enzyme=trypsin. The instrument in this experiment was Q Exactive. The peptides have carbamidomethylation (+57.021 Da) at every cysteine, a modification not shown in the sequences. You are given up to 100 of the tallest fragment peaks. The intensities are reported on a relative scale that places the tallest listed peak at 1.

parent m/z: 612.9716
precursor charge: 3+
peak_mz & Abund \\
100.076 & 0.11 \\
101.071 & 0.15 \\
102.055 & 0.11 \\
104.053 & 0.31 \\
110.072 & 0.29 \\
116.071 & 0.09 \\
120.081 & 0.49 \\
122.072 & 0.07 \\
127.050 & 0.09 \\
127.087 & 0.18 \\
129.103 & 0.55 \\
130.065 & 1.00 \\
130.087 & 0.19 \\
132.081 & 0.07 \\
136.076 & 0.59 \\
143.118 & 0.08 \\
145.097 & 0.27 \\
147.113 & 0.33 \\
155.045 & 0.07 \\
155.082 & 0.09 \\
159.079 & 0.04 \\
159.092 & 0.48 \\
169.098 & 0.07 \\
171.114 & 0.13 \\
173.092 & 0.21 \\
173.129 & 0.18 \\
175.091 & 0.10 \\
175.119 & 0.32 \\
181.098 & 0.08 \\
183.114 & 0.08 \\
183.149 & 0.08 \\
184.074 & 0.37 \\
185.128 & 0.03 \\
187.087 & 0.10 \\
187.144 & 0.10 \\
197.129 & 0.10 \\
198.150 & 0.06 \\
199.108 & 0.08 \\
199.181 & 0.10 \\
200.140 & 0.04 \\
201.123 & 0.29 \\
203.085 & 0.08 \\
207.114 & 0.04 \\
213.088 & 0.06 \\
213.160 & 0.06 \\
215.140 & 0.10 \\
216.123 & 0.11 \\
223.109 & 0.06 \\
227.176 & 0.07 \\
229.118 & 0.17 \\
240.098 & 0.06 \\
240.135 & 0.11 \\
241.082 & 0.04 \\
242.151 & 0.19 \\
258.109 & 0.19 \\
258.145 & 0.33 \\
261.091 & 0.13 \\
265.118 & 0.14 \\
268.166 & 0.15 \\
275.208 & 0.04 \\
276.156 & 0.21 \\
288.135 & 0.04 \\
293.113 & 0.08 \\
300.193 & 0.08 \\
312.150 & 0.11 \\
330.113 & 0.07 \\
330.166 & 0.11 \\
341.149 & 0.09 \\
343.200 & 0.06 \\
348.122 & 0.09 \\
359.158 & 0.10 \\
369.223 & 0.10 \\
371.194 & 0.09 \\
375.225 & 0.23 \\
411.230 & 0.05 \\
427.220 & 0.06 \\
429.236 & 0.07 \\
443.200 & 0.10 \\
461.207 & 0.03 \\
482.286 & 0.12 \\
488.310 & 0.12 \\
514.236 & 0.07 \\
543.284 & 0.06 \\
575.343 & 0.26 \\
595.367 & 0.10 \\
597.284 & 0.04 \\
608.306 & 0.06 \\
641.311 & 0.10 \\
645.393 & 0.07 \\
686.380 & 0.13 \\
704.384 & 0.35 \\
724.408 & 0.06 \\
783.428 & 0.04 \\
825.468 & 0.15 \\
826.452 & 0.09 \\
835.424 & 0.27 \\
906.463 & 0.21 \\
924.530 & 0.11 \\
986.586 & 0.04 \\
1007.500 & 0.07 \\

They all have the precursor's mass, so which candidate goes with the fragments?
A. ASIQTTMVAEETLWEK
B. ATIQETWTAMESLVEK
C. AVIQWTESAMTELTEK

B, ATIQETWTAMESLVEK.

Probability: 0.99
Identified fragments: 147.11 is y1, 276.16 is y2, 375.23 is y3, 488.31 is y4, 575.34 is y5, 704.38 is y6, 835.42 is y7, 906.46 is y8, 173.09 is b2, 543.28 is b5, 129.10 is y1-H2O, 130.09 is y1-NH3, 258.15 is y2-H2O, 686.38 is y6-H2O, 155.08 is b2-H2O, 268.17 is b3-H2O, 145.10 is a2, 300.19 is int(SLV), 330.11 is int(MES-H2O), 330.17 is int(ESL), 341.15 is int(QET-H2O), 343.20 is int(TIQ), 348.12 is int(MES), 359.16 is int(QET), 371.19 is int(IQE), 429.24 is int(ESLV), 461.21 is int(MESL), 101.07 is Imm-Q, 102.06 is Imm-E, 104.05 is Imm-M, 159.09 is Imm-W